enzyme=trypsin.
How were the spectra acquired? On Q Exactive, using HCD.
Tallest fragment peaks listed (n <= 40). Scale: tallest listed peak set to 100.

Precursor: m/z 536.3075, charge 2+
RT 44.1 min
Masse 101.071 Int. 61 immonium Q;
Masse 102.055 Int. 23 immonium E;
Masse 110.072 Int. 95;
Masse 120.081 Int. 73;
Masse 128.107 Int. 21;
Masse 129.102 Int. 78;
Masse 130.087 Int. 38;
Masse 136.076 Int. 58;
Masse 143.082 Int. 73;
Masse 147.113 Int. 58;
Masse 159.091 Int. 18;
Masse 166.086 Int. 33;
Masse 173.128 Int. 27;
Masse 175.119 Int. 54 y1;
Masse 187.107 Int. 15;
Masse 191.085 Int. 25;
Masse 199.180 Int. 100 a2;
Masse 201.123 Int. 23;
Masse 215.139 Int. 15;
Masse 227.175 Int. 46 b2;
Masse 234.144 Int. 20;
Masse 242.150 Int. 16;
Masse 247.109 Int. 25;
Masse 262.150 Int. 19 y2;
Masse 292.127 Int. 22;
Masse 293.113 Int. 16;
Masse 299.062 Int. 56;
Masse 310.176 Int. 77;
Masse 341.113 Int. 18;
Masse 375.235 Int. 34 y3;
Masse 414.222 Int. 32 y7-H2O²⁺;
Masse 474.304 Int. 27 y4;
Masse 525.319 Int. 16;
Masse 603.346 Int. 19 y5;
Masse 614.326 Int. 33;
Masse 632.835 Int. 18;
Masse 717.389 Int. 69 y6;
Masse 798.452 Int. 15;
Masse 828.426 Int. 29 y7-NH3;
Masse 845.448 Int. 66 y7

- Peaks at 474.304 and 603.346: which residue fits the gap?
  The spacing comes out at 129.042. That corresponds to glutamate (E), residue mass 129.043.

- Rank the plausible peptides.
  LLQNEVLSR [high, 90%]